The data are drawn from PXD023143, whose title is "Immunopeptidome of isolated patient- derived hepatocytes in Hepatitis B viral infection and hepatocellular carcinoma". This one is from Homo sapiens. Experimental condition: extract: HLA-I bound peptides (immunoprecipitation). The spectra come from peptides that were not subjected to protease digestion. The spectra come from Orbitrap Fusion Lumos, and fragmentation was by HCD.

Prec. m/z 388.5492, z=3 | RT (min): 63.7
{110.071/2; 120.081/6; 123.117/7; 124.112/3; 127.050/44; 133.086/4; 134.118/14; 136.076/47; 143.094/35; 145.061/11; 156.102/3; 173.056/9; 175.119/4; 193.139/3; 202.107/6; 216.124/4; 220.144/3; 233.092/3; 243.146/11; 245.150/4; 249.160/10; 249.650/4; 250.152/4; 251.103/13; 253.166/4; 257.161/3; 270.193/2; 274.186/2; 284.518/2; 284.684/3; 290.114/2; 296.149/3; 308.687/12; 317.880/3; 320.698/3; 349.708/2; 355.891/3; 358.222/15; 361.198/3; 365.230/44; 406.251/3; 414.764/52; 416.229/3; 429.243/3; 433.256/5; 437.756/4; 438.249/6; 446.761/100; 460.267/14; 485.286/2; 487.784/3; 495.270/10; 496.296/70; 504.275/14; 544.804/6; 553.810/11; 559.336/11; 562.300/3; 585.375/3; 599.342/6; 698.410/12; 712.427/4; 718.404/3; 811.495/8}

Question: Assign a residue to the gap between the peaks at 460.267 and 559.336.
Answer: The distance between the peaks is 99.069, which fits the residue mass of valine (V), 99.068.

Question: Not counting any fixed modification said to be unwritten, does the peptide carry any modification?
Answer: No reportable modification.

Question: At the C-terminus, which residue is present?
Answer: The residue is valine (V).

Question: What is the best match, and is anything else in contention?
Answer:
#1 GDYLRVWRV | high, 99%

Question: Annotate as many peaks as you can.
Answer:
* 136.08 = immonium Y
* 145.06 = a2
* 173.06 = b2
* 257.16 = y2-NH3
* 274.19 = y2
* 349.71 = y5-NH3++
* 358.22 = y5++
* 406.25 = y6-NH3++
* 414.76 = y6++
* 433.26 = internal-YLR
* 460.27 = y3
* 487.78 = y7-NH3++
* 496.30 = y7++
* 544.80 = y8-H2O++
* 553.81 = y8++
* 559.34 = y4
* 698.41 = y5-NH3
* 811.50 = y6-NH3

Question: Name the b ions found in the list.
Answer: b2.

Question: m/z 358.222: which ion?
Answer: m/z 358.222 is y5++: the last 5 residues (RVWRV), charge 2+.